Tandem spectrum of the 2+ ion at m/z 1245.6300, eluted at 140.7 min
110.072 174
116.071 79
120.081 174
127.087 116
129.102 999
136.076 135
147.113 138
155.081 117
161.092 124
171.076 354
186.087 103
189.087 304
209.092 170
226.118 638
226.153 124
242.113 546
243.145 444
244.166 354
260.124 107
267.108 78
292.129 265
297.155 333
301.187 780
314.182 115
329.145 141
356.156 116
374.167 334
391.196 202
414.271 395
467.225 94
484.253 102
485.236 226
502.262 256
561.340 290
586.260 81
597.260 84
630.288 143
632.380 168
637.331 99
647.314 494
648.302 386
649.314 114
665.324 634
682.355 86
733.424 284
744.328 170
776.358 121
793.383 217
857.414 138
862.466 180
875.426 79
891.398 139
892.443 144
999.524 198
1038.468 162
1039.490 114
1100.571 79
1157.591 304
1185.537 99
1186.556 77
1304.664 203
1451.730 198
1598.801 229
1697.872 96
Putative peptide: STANKYQVFFFGTHETAFLGPK [99%]
Error: +3.0 ppm | Bonds covered: 20 of 21 | Protein: Hepatoma-derived growth factor (HDGF, P51858) | Measured neutral mass: 2489.245 Da | Stretches of unproven order: S1-T2
Peak assignments: 110.072 H immonium | 120.081 F immonium | 127.087 int GP-28 | 129.102 y1-18 | 136.076 Y immonium | 147.113 y1 | 155.081 int GP | 161.092 a2 | 171.076 b2-18 | 186.087 int AN | 189.087 b2 | 226.153 y2-18 | 242.113 b3-18 | 243.145 int NK | 244.166 y2 | 260.124 b3 | 267.108 int HE | 292.129 int YQ | 301.187 y3 | 314.182 int ANK | 356.156 b4-18 | 374.167 b4 | 391.196 int YQV | 414.271 y4 | 484.253 b5-18 | 485.236 b5-17 | 502.262 b5 | 561.340 y5 | 632.380 y6 | 637.331 a6 | 647.314 b6-18 | 648.302 b6-17 | 665.324 b6 | 733.424 y7 | 776.358 b7-17 | 793.383 b7 | 862.466 y8 | 875.426 b8-17 | 892.443 b8 | 999.524 y9 | 1100.571 y10 | 1157.591 y11 | 1304.664 y12 | 1451.730 y13 | 1598.801 y14 | 1697.872 y15

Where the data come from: In terms of species, the sample is from Homo sapiens. The digest was prepared with trypsin. Fragmentation was carried out by HCD.